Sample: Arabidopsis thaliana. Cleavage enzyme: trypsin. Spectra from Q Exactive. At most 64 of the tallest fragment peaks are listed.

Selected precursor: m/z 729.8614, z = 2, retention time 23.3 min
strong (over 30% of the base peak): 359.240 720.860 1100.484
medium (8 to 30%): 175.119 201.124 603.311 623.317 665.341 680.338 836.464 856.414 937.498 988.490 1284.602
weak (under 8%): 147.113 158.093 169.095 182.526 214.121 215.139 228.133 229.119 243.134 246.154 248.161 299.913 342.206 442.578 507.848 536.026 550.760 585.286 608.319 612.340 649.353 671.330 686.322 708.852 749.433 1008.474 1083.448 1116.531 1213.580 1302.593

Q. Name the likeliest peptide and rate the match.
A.
1. EVINREDEDIAR: 99%

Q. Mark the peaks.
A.
175.119 → y1
246.154 → y2
359.240 → y3
603.311 → y5
665.341 → y11++
229.119 → b2
342.206 → b3
612.340 → b5
856.414 → b7
1100.484 → b9
1213.580 → b10
1284.602 → b11
158.093 → y1-NH3
550.760 → y9-NH3++
1083.448 → b9-NH3
201.124 → a2
720.860 → parent-H2O++
228.133 → internal-IN

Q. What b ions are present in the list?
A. b2, b3, b5, b7, b9, b10 and b11.

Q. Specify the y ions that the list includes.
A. y1, y2, y3, y5 and y11.

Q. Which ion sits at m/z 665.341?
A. That's y11++ at m/z 665.341, in other words the last 11 residues (VINREDEDIAR), charge 2+.